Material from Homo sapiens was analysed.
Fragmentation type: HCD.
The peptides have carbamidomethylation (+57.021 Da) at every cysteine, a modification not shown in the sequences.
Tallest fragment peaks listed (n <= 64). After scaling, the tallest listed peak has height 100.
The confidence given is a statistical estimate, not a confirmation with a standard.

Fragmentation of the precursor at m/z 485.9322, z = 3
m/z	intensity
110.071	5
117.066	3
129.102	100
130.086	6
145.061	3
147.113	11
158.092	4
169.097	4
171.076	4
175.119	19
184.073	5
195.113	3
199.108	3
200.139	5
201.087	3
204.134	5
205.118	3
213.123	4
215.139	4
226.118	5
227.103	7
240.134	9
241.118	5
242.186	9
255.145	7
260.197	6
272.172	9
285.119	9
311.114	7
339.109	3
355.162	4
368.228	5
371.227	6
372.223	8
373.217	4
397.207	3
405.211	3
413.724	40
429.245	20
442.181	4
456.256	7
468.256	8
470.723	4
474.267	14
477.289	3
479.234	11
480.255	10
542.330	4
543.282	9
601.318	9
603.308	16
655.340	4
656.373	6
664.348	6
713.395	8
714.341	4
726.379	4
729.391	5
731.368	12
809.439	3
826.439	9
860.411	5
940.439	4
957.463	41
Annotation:
175.119  y(1) +R
272.172  y(2) +P
373.217  y(3) +T
474.267  y(4) +T
603.308  y(5) +E
731.368  y(6) +Q
860.411  y(7) +E
957.463  y(8) +P
479.234  y(8)²⁺
543.282  y(9)²⁺ +K
664.348  y(11)²⁺ +EL
371.227  b(3) +KEL
158.092  y(1)-NH3
255.145  y(2)-NH3
456.256  y(4)-H2O
714.341  y(6)-NH3
940.439  y(8)-NH3
470.723  y(8)-NH3²⁺
655.340  y(11)-H2O²⁺
240.134  b(2)-H2O
241.118  b(2)-NH3
480.255  precursor-NH3³⁺
355.162  int. PEQ
Top hit: KELKPEQETTPR - 0.99
PTMs: none
Error: +1.3 ppm
Bond coverage: 10 of 11
Taxon: Homo sapiens
Order not shown by the fragments: E2-L3